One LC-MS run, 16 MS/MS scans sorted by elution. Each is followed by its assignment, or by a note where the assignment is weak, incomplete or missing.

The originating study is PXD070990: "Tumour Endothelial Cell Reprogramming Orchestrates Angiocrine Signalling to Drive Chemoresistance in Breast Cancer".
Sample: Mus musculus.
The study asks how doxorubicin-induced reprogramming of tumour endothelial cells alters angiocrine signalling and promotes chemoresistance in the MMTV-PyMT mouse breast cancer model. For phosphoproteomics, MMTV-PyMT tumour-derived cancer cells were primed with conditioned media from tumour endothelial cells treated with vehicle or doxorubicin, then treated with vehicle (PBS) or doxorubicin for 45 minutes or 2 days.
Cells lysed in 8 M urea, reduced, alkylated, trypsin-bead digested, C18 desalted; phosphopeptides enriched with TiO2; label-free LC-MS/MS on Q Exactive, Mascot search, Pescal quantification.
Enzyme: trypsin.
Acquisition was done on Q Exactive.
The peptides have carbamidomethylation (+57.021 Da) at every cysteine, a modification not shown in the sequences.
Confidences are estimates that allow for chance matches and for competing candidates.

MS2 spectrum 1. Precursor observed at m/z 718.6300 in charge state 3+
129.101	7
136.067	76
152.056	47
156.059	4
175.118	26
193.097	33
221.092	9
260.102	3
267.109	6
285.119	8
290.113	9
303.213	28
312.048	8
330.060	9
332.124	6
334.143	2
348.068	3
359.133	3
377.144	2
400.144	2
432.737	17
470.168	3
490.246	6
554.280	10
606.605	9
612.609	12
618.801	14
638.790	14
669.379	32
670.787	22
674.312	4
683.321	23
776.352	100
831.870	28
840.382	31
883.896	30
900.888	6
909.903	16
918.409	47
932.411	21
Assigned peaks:
- 175.118: y(1) +R
- 303.213: y(2) +K
- 432.737: y(6)^2
- 490.246: y(7)^2 +D
- 554.280: y(8)^2 +Q
- 618.801: y(9)^2 +E
- 683.321: y(10)^2 +E
- 776.352: y(12)^2 +DA
- 840.382: y(13)^2 +Q
- 883.896: y(14)^2 +S
- 221.092: b(2) +GY
- 674.312: y(10)-H2O^2
- 831.870: y(13)-NH3^2
- 918.409: y(15)-H3PO4^2
- 290.113: b(3)-H3PO4
- 377.144: b(4)-H3PO4
- 193.097: a(2)
Ranking:
1) GYS[+79.9663]SQDAEEQDREFEKR 95%
PTMs: phosphorylation on S3
Organism: Mus musculus

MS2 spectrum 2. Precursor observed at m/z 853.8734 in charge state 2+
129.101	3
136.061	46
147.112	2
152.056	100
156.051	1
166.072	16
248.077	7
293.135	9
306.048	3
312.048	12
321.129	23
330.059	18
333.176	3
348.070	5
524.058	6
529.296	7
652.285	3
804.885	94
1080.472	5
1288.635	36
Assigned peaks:
- 147.112: y(1) +K
- 333.176: y(3) +GE
- 529.296: y(5) +PV
- 1288.635: y(12)
- 129.101: y(1)-H2O
- 321.129: b(4)-H3PO4
- 652.285: b(7)-H3PO4
- 1080.472: b(11)-H3PO4
- 804.885: precursor-H3PO4^2
Ranking:
1) GS[+79.9663]GHPAYAEVEPVGEK 90%
PTMs: phosphorylation on S2
Organism: Mus musculus

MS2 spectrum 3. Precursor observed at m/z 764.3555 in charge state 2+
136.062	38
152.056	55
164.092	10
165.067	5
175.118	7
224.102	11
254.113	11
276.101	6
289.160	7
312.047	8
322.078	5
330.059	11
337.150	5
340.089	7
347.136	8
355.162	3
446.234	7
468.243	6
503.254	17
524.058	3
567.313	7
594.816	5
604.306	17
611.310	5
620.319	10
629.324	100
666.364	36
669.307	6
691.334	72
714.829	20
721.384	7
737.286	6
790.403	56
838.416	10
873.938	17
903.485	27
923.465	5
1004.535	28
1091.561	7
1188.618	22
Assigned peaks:
- 175.118: y(1) +R
- 446.234: y(4) +PSS
- 503.254: y(5) +G
- 604.306: y(6) +T
- 691.334: y(7) +S
- 790.403: y(8) +V
- 903.485: y(9) +L
- 1004.535: y(10) +T
- 1091.561: y(11) +S
- 1188.618: y(12) +P
- 594.816: y(12)^2
- 340.089: b(3) +ATS[+79.9663]
- 629.324: y(13)-H3PO4^2
- 669.307: y(13)-H2O^2
- 322.078: b(3)-H2O
Ranking:
1) ATS[+79.9663]PSTLVSTGPSSR 98%
PTMs: phosphorylation on S3
Organism: Mus musculus

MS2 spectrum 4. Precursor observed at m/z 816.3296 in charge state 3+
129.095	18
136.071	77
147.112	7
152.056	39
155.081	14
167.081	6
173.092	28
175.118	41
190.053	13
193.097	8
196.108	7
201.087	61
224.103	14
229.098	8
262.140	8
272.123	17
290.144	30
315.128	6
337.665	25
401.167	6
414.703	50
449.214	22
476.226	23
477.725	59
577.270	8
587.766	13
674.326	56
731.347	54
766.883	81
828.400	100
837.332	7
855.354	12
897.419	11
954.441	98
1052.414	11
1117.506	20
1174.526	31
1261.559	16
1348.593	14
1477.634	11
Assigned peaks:
- 175.118: y(1) +R
- 290.144: y(2) +D
- 476.226: y(3) +W
- 577.270: y(4) +T
- 674.326: y(5) +P
- 337.665: y(5)^2
- 731.347: y(6) +G
- 828.400: y(7) +P
- 414.703: y(7)^2
- 1052.414: y(9) +GS[+79.9663]
- 201.087: b(2) +AE
- 272.123: b(3) +A
- 401.167: b(4) +E
- 897.419: y(8)-H3PO4
- 449.214: y(8)-H3PO4^2
- 954.441: y(9)-H3PO4
- 477.725: y(9)-H3PO4^2
- 1117.506: y(10)-H3PO4
- 1174.526: y(11)-H3PO4
- 587.766: y(11)-H3PO4^2
- 1261.559: y(12)-H3PO4
- 1348.593: y(13)-H3PO4
- 1477.634: y(14)-H3PO4
- 855.354: b(9)-NH3
- 173.092: a(2)
- 155.081: int(PG)
- 315.128: int(AEN)
Ranking:
1) AEAENNSGVESSGYGS[+79.9663]PGPTWDR 99%
PTMs: phosphorylation on S16

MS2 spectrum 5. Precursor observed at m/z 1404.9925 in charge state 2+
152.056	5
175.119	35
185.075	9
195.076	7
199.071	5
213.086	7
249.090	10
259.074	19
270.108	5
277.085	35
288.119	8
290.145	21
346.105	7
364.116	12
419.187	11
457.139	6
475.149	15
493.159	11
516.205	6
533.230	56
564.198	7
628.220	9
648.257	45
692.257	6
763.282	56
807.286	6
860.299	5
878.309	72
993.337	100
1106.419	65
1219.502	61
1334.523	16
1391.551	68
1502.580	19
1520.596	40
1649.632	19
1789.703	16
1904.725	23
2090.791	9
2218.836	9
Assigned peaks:
- 175.119: y(1) +R
- 290.145: y(2) +D
- 419.187: y(3) +E
- 533.230: y(4) +N
- 648.257: y(5) +D
- 763.282: y(6) +D
- 878.309: y(7) +D
- 993.337: y(8) +D
- 1106.419: y(9) +L
- 1219.502: y(10) +L
- 1334.523: y(11) +D
- 1391.551: y(12) +G
- 1520.596: y(13) +E
- 1649.632: y(14) +E
- 277.085: b(2) +M[+15.9949]E
- 364.116: b(3) +S
- 493.159: b(4) +E
- 564.198: b(5) +A
- 692.257: b(7) +GA
- 807.286: b(8) +D
- 516.205: y(4)-NH3
- 860.299: y(7)-H2O
- 1502.580: y(13)-H2O
- 1789.703: y(16)-H3PO4
- 1904.725: y(17)-H3PO4
- 2090.791: y(19)-H3PO4
- 2218.836: y(21)-H3PO4
- 213.086: b(2)-CH4SO
- 259.074: b(2)-H2O
- 346.105: b(3)-H2O
- 475.149: b(4)-H2O
- 249.090: a(2)
- 270.108: int(SEA-H2O)
- 288.119: int(SEA)
Ranking:
1) M[+15.9949]ESEAGADDS[+79.9663]AEEGDLLDDDDNEDR 99%
PTMs: oxidation on M1 and phosphorylation on S10
Organism: Mus musculus

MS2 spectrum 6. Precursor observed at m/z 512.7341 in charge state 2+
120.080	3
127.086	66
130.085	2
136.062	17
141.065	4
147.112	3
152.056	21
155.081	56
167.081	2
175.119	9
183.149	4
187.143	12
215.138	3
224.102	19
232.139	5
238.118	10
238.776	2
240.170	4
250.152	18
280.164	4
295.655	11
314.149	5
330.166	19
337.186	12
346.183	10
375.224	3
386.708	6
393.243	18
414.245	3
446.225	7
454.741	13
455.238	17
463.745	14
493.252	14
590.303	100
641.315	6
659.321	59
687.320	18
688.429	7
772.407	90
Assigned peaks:
- 175.119: y(1) +R
- 232.139: y(2) +G
- 346.183: y(3) +N
- 493.252: y(4) +F
- 590.303: y(5) +P
- 295.655: y(5)^2
- 155.081: b(2) +GP
- 659.321: y(6)-H3PO4
- 330.166: y(6)-H3PO4^2
- 772.407: y(7)-H3PO4
- 386.708: y(7)-H3PO4^2
- 250.152: b(3)-H2O
- 337.186: b(4)-H3PO4
- 127.086: a(2)
- 240.170: a(3)
- 463.745: precursor-H3PO4^2
- 120.080: imm(F)
Ranking:
1) GPLS[+79.9663]PFNGR 99%
PTMs: phosphorylation on S4
Organism: Mus musculus

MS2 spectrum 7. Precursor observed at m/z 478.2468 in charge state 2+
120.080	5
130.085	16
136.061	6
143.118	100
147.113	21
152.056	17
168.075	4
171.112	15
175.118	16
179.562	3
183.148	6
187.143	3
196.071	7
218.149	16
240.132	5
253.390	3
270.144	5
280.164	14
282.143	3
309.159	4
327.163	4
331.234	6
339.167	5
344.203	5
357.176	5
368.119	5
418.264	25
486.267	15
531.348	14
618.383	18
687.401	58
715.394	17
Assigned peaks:
- 147.113: y(1) +K
- 218.149: y(2) +A
- 331.234: y(3) +L
- 418.264: y(4) +S
- 531.348: y(5) +L
- 618.383: y(6) +S
- 171.112: b(2) +GL
- 130.085: y(1)-NH3
- 687.401: y(7)-H3PO4
- 344.203: y(7)-H3PO4^2
- 240.132: b(3)-H3PO4
- 327.163: b(4)-H3PO4
- 143.118: a(2)
- 368.119: int(LS[+79.9663]S)
Ranking:
1) GLS[+79.9663]SLSLAK 98%
PTMs: phosphorylation on S3
Organism: Mus musculus

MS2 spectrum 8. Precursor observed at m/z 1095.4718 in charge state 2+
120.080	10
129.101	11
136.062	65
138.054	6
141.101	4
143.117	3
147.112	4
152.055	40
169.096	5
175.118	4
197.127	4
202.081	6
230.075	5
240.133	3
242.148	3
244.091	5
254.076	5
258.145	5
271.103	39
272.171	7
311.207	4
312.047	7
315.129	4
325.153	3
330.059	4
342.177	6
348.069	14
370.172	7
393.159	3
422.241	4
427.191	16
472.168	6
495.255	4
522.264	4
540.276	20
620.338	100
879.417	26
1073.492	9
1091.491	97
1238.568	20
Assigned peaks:
- 147.112: y(1) +K
- 422.241: y(3) +FQ
- 620.338: y(5) +PT
- 879.417: y(8) +GSD
- 1091.491: y(10) +PD
- 1238.568: y(11) +F
- 202.081: b(2) +SN
- 129.101: y(1)-H2O
- 258.145: y(2)-NH3
- 1073.492: y(10)-H2O
- 271.103: b(3)-H3PO4
- 370.172: b(4)-H3PO4
- 427.191: b(5)-H3PO4
- 540.276: b(6)-H3PO4
- 242.148: int(IQ)
- 244.091: int(QD)
- 315.129: int(QDA)
- 472.168: int(PDGSD)
- 120.080: imm(F)
Ranking:
1) SNS[+79.9663]VGIQDAFPDGSDPTFQK 90%
2) S[+79.9663]NSVGIQDAFPDGSDPTFQK 5%
Localization is not certain.
PTMs: phosphorylation on S3
Organism: Mus musculus

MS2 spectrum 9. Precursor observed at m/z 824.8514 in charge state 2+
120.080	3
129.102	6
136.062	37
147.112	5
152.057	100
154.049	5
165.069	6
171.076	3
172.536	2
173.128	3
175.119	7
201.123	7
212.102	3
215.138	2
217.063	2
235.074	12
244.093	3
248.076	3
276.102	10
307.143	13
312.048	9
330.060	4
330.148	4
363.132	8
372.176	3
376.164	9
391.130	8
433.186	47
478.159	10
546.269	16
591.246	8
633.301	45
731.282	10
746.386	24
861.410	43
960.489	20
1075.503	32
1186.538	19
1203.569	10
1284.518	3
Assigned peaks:
- 147.112: y(1) +K
- 307.143: y(2) +C
- 731.282: y(6)
- 201.123: b(2) +IS
- 591.246: b(5) +M[+15.9949]QD
- 129.102: y(1)-H2O
- 376.164: y(3)-H3PO4
- 433.186: y(4)-H3PO4
- 546.269: y(5)-H3PO4
- 633.301: y(6)-H3PO4
- 746.386: y(7)-H3PO4
- 861.410: y(8)-H3PO4
- 960.489: y(9)-H3PO4
- 1075.503: y(10)-H3PO4
- 1203.569: y(11)-H3PO4
- 1284.518: y(11)-NH3
- 330.148: b(3)-H2O
- 173.128: a(2)
- 217.063: int(SM[+15.9949]-H2O)
- 235.074: int(SM[+15.9949])
- 244.093: int(QD)
- 276.102: int(M[+15.9949]Q)
- 363.132: int(SM[+15.9949]Q)
- 391.130: int(M[+15.9949]QD)
- 478.159: int(SM[+15.9949]QD)
Ranking:
1) ISM[+15.9949]QDVDLSLGS[+79.9663]CK 99%
PTMs: oxidation on M3 and phosphorylation on S12
Organism: Mus musculus

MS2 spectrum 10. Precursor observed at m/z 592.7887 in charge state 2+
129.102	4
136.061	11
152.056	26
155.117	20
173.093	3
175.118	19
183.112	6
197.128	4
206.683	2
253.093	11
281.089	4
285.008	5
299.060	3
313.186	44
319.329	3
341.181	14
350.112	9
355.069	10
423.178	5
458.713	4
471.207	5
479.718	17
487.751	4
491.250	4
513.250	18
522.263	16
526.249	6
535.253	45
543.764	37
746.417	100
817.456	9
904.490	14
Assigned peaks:
- 175.118: y(1) +R
- 746.417: y(6)
- 817.456: y(7) +A
- 904.490: y(8) +S
- 281.089: b(2) +S[+79.9663]I
- 183.112: b(2)-H3PO4
- 350.112: b(3)-H2O
- 341.181: b(4)-H3PO4
- 253.093: a(2)
Ranking:
1) S[+79.9663]ISAPVIFDR 90%
PTMs: phosphorylation on S1
Organism: Mus musculus

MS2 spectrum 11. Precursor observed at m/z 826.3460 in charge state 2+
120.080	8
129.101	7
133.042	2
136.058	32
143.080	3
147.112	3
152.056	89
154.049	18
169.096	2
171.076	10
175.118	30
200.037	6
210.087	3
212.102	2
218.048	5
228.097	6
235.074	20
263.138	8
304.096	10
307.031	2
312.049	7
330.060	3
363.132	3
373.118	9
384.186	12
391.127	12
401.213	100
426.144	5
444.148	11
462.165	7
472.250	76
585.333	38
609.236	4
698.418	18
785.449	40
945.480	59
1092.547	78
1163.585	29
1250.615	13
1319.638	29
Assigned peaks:
- 175.118: y(1) +R
- 401.213: y(3) +PE
- 472.250: y(4) +A
- 585.333: y(5) +L
- 698.418: y(6) +L
- 785.449: y(7) +S
- 945.480: y(8) +C
- 1092.547: y(9) +F
- 1163.585: y(10) +A
- 1250.615: y(11) +S
- 235.074: b(2) +SM[+15.9949]
- 384.186: y(3)-NH3
- 1319.638: y(12)-H3PO4
- 171.076: b(2)-CH4SO
- 304.096: b(3)-H3PO4
- 391.127: b(4)-H3PO4
- 462.165: b(5)-H3PO4
- 609.236: b(6)-H3PO4
- 169.096: int(AP)
- 120.080: imm(F)
- 133.042: imm(C(cam))
Ranking:
1) SM[+15.9949]S[+79.9663]SAFCSLLAPER 98%
PTMs: oxidation on M2 and phosphorylation on S3
Organism: Mus musculus

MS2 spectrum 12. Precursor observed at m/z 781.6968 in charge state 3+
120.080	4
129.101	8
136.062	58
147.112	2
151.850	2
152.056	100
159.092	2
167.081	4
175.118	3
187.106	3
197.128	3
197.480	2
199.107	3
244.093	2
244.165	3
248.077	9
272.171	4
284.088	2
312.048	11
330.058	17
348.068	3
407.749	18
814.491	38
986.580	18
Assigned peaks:
- 175.118: y(1) +R
- 272.171: y(2) +P
- 814.491: y(7)
- 407.749: y(7)^2
- 986.580: y(9) +TA
- 244.093: b(2) +EN
- 120.080: imm(F)
Ranking:
1) ENS[+79.9663]PSVS[+79.9663]PTANITAPFGLKPR 55%
2) ENS[+79.9663]PS[+79.9663]VSPTANITAPFGLKPR 10%
3) ENSPS[+79.9663]VS[+79.9663]PTANITAPFGLKPR 10%
4) ENS[+79.9663]PSVSPT[+79.9663]ANITAPFGLKPR 5%
5) anything else 20%
Localization is not certain.
Organism: Mus musculus

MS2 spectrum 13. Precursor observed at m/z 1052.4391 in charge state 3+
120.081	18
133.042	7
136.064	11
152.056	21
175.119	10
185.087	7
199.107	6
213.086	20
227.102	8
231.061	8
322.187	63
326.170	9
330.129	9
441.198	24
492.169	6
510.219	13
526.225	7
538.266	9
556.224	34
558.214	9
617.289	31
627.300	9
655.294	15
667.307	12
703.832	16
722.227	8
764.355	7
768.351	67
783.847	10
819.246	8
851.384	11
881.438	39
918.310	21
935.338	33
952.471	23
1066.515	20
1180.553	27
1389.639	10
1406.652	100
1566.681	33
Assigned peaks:
- 175.119: y(1) +R
- 322.187: y(2) +F
- 538.266: y(4) +TD
- 667.307: y(5) +E
- 768.351: y(6) +T
- 881.438: y(7) +I
- 952.471: y(8) +A
- 1066.515: y(9) +N
- 1180.553: y(10) +N
- 1406.652: y(12) +PE
- 703.832: y(12)^2
- 1566.681: y(13) +C
- 783.847: y(13)^2
- 231.061: b(2) +DD
- 722.227: b(6)
- 935.338: b(8) +NV
- 1389.639: y(12)-NH3
- 819.246: b(7)-NH3
- 918.310: b(8)-NH3
- 199.107: int(PE-CO)
- 213.086: int(PD)
- 227.102: int(PE)
- 326.170: int(PDI)
- 330.129: int(DDV)
- 441.198: int(PDID)
- 492.169: int(DFDN)
- 526.225: int(PENNA)
- 556.224: int(PDIDD)
- 655.294: int(PDIDDV)
- 120.081: imm(F)
- 133.042: imm(C(cam))
Ranking:
1) DDFDNDNVPDIDDVCPENNAITETDFR 99%
PTMs: only the fixed ones
Organism: Mus musculus

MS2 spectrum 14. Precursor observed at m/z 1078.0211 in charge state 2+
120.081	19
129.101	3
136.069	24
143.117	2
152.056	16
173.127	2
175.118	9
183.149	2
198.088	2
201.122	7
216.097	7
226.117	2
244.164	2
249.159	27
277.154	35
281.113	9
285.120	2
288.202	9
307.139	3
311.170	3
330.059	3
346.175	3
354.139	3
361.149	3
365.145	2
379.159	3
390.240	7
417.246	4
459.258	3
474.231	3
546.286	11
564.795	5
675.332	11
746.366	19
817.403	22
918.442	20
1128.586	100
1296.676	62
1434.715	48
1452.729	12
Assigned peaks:
- 175.118: y(1) +R
- 288.202: y(2) +L
- 417.246: y(3) +E
- 546.286: y(4) +E
- 675.332: y(5) +E
- 746.366: y(6) +A
- 817.403: y(7) +A
- 918.442: y(8) +T
- 1128.586: y(10) +PL
- 564.795: y(10)^2
- 1296.676: y(12) +PA
- 277.154: b(2) +YL
- 390.240: b(3) +L
- 1452.729: y(14)-H3PO4
- 459.258: b(4)-H2O
- 249.159: a(2)
- 173.127: int(LS-CO)
- 198.088: int(SQ-H2O)
- 201.122: int(LS)
- 216.097: int(SQ)
Ranking:
1) YLLSQSS[+79.9663]PAPLTAAEEELR 75%
2) YLLSQS[+79.9663]SPAPLTAAEEELR 20%
Localization is not certain.
Organism: Mus musculus

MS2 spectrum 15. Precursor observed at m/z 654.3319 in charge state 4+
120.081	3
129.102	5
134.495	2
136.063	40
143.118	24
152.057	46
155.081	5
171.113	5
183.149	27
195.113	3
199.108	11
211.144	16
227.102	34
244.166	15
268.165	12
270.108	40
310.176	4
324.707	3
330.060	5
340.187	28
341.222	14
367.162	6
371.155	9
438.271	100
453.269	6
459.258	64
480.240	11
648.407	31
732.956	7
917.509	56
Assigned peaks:
- 244.166: y(2) +PK
- 341.222: y(3) +P
- 438.271: y(4) +P
- 648.407: y(6) +PL
- 324.707: y(6)^2
- 917.509: y(9) +PGD
- 459.258: y(9)^2
- 171.113: b(2) +GI
- 268.165: b(3) +P
- 129.102: y(1)-H2O
- 143.118: a(2)
- 155.081: int(PG)
- 183.149: int(IP-CO)
- 195.113: int(PP)
- 199.108: int(PT)
- 211.144: int(IP)
- 227.102: int(PE)
- 270.108: int(PGD)
- 340.187: int(PEL)
- 367.162: int(PGDP)
- 371.155: int(PTGD)
- 453.269: int(PELL)
Ranking:
1) GIPLPTGDTS[+79.9663]PEPELLPGDPLPPPK 75%
2) GIPLPTGDT[+79.9663]SPEPELLPGDPLPPPK 10%
3) GIPLPT[+79.9663]GDTSPEPELLPGDPLPPPK 5%
Localization is not certain.
Organism: Mus musculus

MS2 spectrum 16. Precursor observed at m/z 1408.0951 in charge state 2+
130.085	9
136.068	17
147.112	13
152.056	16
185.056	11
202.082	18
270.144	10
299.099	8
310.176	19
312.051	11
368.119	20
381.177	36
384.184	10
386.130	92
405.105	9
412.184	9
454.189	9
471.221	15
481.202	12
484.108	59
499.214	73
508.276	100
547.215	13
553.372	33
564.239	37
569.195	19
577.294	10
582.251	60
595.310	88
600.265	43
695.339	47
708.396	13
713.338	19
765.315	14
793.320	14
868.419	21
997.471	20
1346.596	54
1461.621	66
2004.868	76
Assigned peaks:
- 147.112: y(1) +K
- 310.176: y(2) +Y
- 508.276: y(4) +PT
- 595.310: y(5) +S
- 708.396: y(6) +I
- 868.419: y(7) +C
- 997.471: y(8) +E
- 1346.596: y(11) +SFD
- 1461.621: y(12) +D
- 2004.868: y(17)
- 202.082: b(2) +SN
- 484.108: b(4) +S[+79.9663]D
- 130.085: y(1)-NH3
- 577.294: y(5)-H2O
- 185.056: b(2)-NH3
- 386.130: b(4)-H3PO4
- 499.214: b(5)-H3PO4
- 600.265: b(6)-H3PO4
- 793.320: b(7)-H2O
- 405.105: int(DEC)
Ranking:
1) SNS[+79.9663]DITISELDVDSFDECISPTYK 90%
2) S[+79.9663]NSDITISELDVDSFDECISPTYK 5%
Localization is not certain.
PTMs: phosphorylation on S3
Organism: Mus musculus